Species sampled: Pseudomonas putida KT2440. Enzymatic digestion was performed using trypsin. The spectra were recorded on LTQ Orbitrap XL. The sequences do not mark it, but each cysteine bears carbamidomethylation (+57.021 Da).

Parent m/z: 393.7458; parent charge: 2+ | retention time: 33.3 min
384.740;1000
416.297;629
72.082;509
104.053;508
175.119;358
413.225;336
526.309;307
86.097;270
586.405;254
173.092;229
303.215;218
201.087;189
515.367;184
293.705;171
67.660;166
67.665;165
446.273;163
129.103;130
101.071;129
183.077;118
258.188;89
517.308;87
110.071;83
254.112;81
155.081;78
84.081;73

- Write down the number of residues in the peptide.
  7 residues long.

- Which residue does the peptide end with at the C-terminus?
  Arginine, written R.

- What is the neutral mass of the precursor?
  The calculation (m/z − 1.00728) × 2 returns 785.477 Da.

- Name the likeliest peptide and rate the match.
  EAAVLKR
How sure: 99%

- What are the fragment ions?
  {"72.082": "imm(V)", "84.081": "imm(K-NH3)", "86.097": "imm(L/I)", "173.092": "a2", "175.119": "y1", "183.077": "b2-H2O", "201.087": "b2", "254.112": "b3-H2O", "258.188": "y4 2+", "293.705": "y5 2+", "303.215": "y2", "384.740": "prec-H2O 2+", "416.297": "y3", "515.367": "y4", "586.405": "y5"}

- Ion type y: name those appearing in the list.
  y1, y2, y3, y4 and y5.

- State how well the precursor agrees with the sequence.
  The m/z should be 393.7452 in theory, so the error is +1.4 ppm.

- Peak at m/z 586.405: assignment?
  The peak at m/z 586.405 is the ion y5, which here means the last 5 residues (AVLKR), charge 1+.

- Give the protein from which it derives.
  Bifunctional chorismate mutase/prephenate dehydratase (pheA, Q88M06), residues 59 to 65.